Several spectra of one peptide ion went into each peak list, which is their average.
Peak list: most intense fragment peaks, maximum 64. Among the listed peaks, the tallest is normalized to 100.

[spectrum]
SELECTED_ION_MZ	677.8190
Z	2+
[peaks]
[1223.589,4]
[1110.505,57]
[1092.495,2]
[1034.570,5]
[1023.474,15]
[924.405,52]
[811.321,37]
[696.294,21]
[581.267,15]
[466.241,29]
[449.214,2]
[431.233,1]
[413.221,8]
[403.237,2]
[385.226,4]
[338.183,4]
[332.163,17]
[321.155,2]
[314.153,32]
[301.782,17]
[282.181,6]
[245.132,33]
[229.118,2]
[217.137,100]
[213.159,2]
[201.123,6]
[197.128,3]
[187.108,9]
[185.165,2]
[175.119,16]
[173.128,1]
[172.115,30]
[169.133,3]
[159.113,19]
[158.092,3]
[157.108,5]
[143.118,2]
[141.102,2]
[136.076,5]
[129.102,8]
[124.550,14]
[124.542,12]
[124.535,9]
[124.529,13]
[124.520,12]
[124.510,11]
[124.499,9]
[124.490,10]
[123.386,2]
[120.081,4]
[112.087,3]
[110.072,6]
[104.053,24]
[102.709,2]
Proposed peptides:
  MLSVLDDDQYR: confident
Molecular formula: C57H91N15O21S
Theoretical neutral mass: 1353.6235 Da
Matched intensity: 74%
Taxon: Escherichia coli
Stretches of unproven order: none
Peak assignments:
y1 175.119
y2 338.183
y3 466.241
y4 581.267
y5 696.294
y6 811.321
y7 924.405
y8 1023.474
y9 1110.505
y10 1223.589
b2 245.132
b3 332.163
b4 431.233
y1-H2O 157.108
y1-NH3 158.092
y2-NH3 321.155
y3-NH3 449.214
y9-H2O 1092.495
b3-H2O 314.153
b4-H2O 413.221
a2 217.137
a4 403.237
internal-SV-CO 159.113
internal-LS-CO 173.128
internal-VL-CO 185.165
internal-SV 187.108
internal-LS 201.123
internal-VL 213.159
internal-LD 229.118
Imm-M 104.053
Imm-R-NH3 112.087
Imm-Y 136.076

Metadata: Taxon: Escherichia coli. The method of fragmentation was HCD.